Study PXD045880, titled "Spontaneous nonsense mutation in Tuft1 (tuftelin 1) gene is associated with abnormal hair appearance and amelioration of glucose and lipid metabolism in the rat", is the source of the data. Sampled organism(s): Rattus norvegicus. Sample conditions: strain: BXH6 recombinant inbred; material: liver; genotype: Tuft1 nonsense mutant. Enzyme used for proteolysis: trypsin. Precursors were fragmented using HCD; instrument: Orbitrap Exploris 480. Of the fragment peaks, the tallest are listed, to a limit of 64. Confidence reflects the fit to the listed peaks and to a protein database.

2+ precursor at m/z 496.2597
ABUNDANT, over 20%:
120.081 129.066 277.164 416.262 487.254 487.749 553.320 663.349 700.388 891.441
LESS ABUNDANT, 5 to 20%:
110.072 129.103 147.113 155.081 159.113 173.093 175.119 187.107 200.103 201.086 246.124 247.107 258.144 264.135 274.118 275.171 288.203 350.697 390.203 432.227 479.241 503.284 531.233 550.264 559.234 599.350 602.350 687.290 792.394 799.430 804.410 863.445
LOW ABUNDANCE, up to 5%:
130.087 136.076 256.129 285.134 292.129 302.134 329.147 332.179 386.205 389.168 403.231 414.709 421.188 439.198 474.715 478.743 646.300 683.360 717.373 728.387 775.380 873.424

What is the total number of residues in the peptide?
7 amino acid residues.

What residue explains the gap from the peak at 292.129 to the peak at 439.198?
The interval measures 147.069 and matches phenylalanine (F), residue mass 147.068.

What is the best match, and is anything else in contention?
QYFHQLR
P(correct): 99%

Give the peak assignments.
imm(H) (110.072), imm(F) (120.081), imm(Y) (136.076), y1 (175.119), a2 (264.135), b2-H2O (274.118), y4(2+) (277.164), int. FH (285.134), y2 (288.203), b2 (292.129), y5(2+) (350.697), y3 (416.262), b3-H2O (421.188), y6(2+) (432.227), b3 (439.198), parent-H2O(2+) (487.254), parent-NH3(2+) (487.749), y4 (553.320), b4-NH3 (559.234), y5-NH3 (683.360), b5-NH3 (687.290), y5 (700.388), y6 (863.445)
Apparently also in the isolation window: GAAELM(ox)QQK (2+), giving b2 (129.066), y1 (147.113), b3 (200.103), y2 (275.171), b4 (329.147), y3 (403.231), y4 (550.264), y5 (663.349), y6 (792.394)